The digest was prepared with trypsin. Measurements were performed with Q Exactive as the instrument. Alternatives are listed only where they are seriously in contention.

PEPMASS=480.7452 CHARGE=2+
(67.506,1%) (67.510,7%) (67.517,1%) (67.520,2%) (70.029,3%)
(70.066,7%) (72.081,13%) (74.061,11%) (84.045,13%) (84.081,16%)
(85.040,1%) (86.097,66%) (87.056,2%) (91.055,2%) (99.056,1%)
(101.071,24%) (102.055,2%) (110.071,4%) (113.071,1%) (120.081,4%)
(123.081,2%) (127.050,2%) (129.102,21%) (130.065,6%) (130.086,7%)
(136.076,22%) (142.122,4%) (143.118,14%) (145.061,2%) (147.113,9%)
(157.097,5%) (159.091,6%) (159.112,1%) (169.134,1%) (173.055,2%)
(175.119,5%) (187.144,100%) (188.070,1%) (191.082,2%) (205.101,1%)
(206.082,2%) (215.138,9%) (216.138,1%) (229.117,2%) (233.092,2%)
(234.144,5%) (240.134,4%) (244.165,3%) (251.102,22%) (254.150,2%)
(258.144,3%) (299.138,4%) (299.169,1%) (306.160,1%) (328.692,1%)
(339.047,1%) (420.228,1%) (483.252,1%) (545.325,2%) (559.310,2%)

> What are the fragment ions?
147.11,y1 +K
234.14,y2 +S
420.23,y3 +W
215.14,b2 +TL
129.10,y1-H2O
130.09,y1-NH3
216.14,y2-H2O
74.06,a1
187.14,a2
84.08,imm. K-NH3
86.10,imm. L/I
136.08,imm. Y
159.09,imm. W

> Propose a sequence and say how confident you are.
TLYYWSK, probability 85%

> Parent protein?
Transposase (BG04_5885, A0A0B6AY74), residues 92 to 98 (not unique: other genes encoding it, 2).

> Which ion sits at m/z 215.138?
The m/z 215.138 peak is b2, meaning the first 2 residues (TL), charge 1+.